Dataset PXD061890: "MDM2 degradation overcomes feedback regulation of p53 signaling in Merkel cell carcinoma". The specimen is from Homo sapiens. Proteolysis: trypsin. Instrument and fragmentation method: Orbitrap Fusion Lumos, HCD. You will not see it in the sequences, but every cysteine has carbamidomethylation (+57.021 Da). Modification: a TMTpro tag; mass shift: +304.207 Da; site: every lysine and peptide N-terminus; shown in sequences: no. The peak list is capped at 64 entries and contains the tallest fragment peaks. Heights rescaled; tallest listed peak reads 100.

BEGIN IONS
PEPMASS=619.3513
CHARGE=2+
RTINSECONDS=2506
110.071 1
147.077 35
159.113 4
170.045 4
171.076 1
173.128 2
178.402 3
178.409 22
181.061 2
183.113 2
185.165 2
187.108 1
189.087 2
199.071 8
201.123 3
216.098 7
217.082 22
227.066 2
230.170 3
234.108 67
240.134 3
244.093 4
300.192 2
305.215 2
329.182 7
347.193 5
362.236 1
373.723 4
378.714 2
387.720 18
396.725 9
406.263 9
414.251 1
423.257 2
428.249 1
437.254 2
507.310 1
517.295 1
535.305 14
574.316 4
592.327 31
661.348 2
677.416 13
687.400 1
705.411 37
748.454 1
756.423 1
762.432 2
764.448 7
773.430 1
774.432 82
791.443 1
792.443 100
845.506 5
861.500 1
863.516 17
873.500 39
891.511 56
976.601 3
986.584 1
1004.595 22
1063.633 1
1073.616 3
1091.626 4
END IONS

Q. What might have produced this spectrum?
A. TEGLSVLSQ
How sure: 99%
Lower-ranked matches: none found

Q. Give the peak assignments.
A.
ion	m/z
b_5	792.44
b_5-H2O	774.43
y_2	234.11
b_6	891.51
b_6-H2O	873.50
b_4	705.41
y_1	147.08
b_3	592.33
y_2-NH3	217.08
b_7	1004.60
a_6	863.52
b_2	535.31
a_4	677.42
b_1	406.26
a_5	764.45
y_2-H2O	216.10
y_3-H2O	329.18
y_3	347.19
b_3-H2O	574.32
b_8	1091.63
int SV-CO	159.11
int LS	201.12
a_7	976.60
b_8-H2O	1073.62
cleaved tag	305.22
int LS-H2O	183.11
int LS-CO	173.13
int LSV	300.19
b_4-H2O	687.40
y_4-H2O	428.25
a_2	507.31
a_8	1063.63
int SV	187.11
b_7-H2O	986.58
b_2-H2O	517.30